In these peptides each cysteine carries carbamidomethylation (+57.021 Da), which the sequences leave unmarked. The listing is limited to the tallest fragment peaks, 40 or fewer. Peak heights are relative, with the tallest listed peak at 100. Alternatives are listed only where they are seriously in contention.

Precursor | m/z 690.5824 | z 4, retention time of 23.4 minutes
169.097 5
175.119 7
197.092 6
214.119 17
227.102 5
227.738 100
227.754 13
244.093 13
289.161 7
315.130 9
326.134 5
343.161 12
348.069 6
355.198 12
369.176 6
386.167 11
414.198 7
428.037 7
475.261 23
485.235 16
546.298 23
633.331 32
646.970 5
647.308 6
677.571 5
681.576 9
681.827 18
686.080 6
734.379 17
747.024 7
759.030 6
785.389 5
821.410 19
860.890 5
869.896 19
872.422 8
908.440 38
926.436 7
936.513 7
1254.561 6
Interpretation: VNEAAPEKPQEDSGTAGGISSTSASVNR - good, 90%
Modifications: none
Error: -0.0 ppm
Backbone bonds with an ion: 13 of 27
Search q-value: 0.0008
Neutral mass: 2758.300 Da
Stretches of unproven order: V1-N2, P6-G18, S25-V26
Assigned peaks: 169.097 is AP internal, 175.119 is y1, 197.092 is b2-NH3, 214.119 is b2, 227.102 is PE internal, 244.093 is NE internal, 289.161 is y2, 315.130 is NEA internal, 326.134 is b3-NH3, 343.161 is b3, 355.198 is PEK internal, 369.176 is EAAP internal, 386.167 is NEAA internal, 414.198 is b4, 475.261 is y4, 485.235 is b5, 546.298 is y5, 633.331 is y6, 686.080 is precursor-H2O++++, 734.379 is y7, 759.030 is y23+++, 821.410 is y8, 860.890 is b18-H2O++, 869.896 is b18++, 908.440 is y9, 926.436 is b19++

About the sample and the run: Digested with trypsin. Method used for fragmentation: HCD.